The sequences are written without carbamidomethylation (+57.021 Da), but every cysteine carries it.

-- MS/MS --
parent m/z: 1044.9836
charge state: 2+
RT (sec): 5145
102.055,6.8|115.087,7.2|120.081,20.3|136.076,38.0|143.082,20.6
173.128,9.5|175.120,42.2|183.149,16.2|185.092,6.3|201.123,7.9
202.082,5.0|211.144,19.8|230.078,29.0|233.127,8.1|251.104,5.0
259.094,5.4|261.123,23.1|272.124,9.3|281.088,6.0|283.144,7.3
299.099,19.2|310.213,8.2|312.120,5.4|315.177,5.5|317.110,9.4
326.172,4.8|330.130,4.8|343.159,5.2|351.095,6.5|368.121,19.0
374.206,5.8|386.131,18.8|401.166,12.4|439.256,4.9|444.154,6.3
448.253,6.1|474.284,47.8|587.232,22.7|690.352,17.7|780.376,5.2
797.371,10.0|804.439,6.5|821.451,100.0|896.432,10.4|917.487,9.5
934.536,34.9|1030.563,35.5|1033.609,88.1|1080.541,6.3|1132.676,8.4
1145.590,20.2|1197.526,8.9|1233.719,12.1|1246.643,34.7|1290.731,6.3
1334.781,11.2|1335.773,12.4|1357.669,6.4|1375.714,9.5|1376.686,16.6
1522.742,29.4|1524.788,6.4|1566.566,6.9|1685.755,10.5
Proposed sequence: DNSSYFETDLNITDWLR
Confidence: 99%
Molecular formula: C92H133N23O33
Calculated mass: 2087.9436 Da
Bonds covered: 10 of 16
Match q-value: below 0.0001
Measured neutral mass: 2087.953 Da
Matched peaks:
175.12	y1 +R
474.28	y3 +WL
690.35	y5 +TD
917.49	y7 +NI
1030.56	y8 +L
1145.59	y9 +D
1246.64	y10 +T
1522.74	y12 +FE
230.08	b2 +DN
317.11	b3 +S
1357.67	y11-18
299.10	b3-18
386.13	b4-18
202.08	a2
343.16	int(DLN)
102.06	E immonium
120.08	F immonium
136.08	Y immonium

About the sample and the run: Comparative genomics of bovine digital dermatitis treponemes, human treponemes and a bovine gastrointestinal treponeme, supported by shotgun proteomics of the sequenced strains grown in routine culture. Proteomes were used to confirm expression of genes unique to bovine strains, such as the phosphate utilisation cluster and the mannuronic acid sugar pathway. The digest was prepared with trypsin. Instrument | Q Exactive.